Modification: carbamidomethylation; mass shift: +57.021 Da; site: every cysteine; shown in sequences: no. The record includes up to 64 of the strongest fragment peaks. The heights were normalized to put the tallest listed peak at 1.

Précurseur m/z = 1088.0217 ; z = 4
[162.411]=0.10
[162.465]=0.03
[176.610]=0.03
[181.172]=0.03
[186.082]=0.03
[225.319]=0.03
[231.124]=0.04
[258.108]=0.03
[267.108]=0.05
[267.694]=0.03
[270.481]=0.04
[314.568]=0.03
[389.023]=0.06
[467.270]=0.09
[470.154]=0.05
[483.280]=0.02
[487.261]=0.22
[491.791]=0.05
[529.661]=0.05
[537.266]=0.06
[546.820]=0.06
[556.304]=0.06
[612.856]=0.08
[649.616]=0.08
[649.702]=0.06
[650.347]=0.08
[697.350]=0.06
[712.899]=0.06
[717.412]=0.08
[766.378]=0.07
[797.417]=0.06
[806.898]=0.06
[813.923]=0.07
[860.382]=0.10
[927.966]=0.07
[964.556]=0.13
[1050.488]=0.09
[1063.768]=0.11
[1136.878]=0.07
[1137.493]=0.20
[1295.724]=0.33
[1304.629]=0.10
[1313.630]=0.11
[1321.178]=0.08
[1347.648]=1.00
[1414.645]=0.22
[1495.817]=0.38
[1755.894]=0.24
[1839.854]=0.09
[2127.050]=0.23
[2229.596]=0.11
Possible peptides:
- LRAGS(ph)LHKHELAEAMEVEQEGLVEHQPLEQDDLNFEK [very likely]
Modified residues: phosphorylation on S5; Elemental formula: C184H291N52O66PS; Intensity explained: 55%; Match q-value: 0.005; Measured neutral mass: 4348.058 Da; Order not shown by the fragments: L1-A12, E13-V23, H25-Q26, P27-L28, E29-D32, N34-K37
Peak assignments:
m/z 258.11: internal EQ
m/z 267.11: internal HE
m/z 467.27: b5-H3PO4
m/z 491.79: b9-H3PO4++
m/z 537.27: y4
m/z 556.30: b10-H3PO4++
m/z 612.86: b11-H3PO4++
m/z 650.35: y5
m/z 697.35: b12++
m/z 712.90: b13-H3PO4++
m/z 717.41: b7-H3PO4
m/z 806.90: y13++
m/z 813.92: b15-H3PO4++
m/z 1137.49: y9
m/z 1295.72: b12-H3PO4
m/z 1304.63: b23++
m/z 1347.65: y11
m/z 1495.82: b14-H3PO4
m/z 1755.89: b16-H3PO4

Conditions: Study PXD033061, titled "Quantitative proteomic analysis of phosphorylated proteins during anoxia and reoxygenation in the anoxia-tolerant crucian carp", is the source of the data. Taxonomy: Carassius carassius. Sample conditions: material: brain; extract: phosphopeptides (TiO2 enrichment). Cleavage enzyme: trypsin. Acquired on Q Exactive.